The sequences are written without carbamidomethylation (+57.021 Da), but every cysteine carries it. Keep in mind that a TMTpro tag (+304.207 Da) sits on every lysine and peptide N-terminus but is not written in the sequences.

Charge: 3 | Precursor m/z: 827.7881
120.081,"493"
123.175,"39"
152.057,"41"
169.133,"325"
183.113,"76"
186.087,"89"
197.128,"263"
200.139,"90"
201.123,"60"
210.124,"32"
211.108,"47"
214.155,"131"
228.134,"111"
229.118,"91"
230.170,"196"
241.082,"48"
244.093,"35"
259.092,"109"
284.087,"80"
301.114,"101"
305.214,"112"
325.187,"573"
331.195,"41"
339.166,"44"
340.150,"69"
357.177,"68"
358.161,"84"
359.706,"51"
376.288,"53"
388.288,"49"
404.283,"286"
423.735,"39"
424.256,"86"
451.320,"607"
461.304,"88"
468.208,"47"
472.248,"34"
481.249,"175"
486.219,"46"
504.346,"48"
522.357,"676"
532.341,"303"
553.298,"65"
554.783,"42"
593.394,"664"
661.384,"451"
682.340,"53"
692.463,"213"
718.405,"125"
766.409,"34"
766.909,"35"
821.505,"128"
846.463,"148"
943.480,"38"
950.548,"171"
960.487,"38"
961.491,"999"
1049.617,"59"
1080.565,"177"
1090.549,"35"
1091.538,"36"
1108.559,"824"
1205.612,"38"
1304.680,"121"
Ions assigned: y1+ +K (451.320), y2+ +A (522.357), y3+ +A (593.394), y4+ +V (692.463), y5+ +E (821.505), y6+ +E (950.548), y7+ +V (1049.617), b1+ +V (404.283), b2+ +G (461.304), b3+ +A (532.341), b4+ +E (661.384), b5+ +G (718.405), b6+ +Q (846.463), b7+ +D (961.491), b8+ +F (1108.559), b9+ +P (1205.612), b10+ +V (1304.680), b7-H2O+ (943.480), b8-H2O+ (1090.549), b8-NH3+ (1091.538), a1+ (376.288), a3+ (504.346), a8+ (1080.565), internal-PV-CO (169.133), internal-GQ (186.087), internal-PV (197.128), internal-VQ-CO (200.139), internal-VE-CO (201.123), internal-VE-H2O (211.108), internal-VQ (228.134), internal-VE (229.118), internal-EE-H2O (241.082), internal-QD (244.093), internal-EE (259.092), internal-GQD (301.114), internal-PVQ (325.187), internal-QVE-H2O (339.166), internal-VEE-H2O (340.150), internal-QVE (357.177), internal-VEE (358.161), internal-PVQV (424.256), internal-QVEE (486.219), internal-PVQVE (553.298), internal-PVQVEE (682.340), immonium F (120.081), cleaved tag (305.214)
Sequences that fit:
1. VGAEGQDFPVQVEEVAAK	99%
Modified residues: only the fixed ones
Chemical formula: C98[13C]14H179N23[15N]4O35
Protein match: Obscurin (OBSCN, Q5VST9)
Species: Homo sapiens

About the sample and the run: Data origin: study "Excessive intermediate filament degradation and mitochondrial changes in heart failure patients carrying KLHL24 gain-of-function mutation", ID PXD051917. The sample originates from Homo sapiens. Digestion was done with trypsin. Instrument and fragmentation method: Orbitrap Exploris 480, HCD.